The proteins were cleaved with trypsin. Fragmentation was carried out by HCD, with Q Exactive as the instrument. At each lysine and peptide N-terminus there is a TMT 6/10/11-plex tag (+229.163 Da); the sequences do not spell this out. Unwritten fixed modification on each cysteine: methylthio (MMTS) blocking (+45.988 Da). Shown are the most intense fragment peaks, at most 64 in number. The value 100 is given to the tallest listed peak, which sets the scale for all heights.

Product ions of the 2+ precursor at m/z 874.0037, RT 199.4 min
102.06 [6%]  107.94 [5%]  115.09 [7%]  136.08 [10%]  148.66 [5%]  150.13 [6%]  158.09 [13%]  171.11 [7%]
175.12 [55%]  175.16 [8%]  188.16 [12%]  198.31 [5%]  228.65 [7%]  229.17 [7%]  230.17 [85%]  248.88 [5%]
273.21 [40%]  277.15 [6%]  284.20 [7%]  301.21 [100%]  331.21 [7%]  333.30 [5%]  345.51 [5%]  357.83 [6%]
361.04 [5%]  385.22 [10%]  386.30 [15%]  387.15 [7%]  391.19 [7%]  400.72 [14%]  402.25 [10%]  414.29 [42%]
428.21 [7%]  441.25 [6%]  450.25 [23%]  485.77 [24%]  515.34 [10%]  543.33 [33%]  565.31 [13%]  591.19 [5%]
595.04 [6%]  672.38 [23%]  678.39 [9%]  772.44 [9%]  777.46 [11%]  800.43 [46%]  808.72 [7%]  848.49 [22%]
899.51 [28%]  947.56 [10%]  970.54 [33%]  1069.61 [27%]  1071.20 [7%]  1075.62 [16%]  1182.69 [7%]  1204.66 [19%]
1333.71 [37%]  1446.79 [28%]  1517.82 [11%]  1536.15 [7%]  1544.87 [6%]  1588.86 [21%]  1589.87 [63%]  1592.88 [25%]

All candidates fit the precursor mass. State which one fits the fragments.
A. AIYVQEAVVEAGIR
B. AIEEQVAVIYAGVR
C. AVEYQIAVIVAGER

Answer: B, AIEEQVAVIYAGVR. The matched b and y ions number 5 for A, 21 for B and 3 for C.

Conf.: 0.99
Fragment annotation:
m/z 102.06: imm(E)
m/z 136.08: imm(Y)
m/z 158.09: y1-NH3
m/z 171.11: VA internal
m/z 175.12: y1
m/z 230.17: intact tag
m/z 273.21: a1
m/z 277.15: IY internal
m/z 284.20: AVI internal
m/z 301.21: b1
m/z 331.21: y3
m/z 385.22: y4-NH3
m/z 386.30: a2
m/z 387.15: EEQ internal
m/z 391.19: YAGV internal
m/z 402.25: y4
m/z 414.29: b2
m/z 428.21: EQVA internal
m/z 515.34: a3
m/z 543.33: b3
m/z 565.31: y5
m/z 672.38: b4
m/z 678.39: y6
m/z 772.44: a5
m/z 777.46: y7
m/z 800.43: b5
m/z 848.49: y8
m/z 899.51: b6
m/z 947.56: y9
m/z 970.54: b7
m/z 1069.61: b8
m/z 1075.62: y10
m/z 1182.69: b9
m/z 1204.66: y11
m/z 1333.71: y12
m/z 1446.79: y13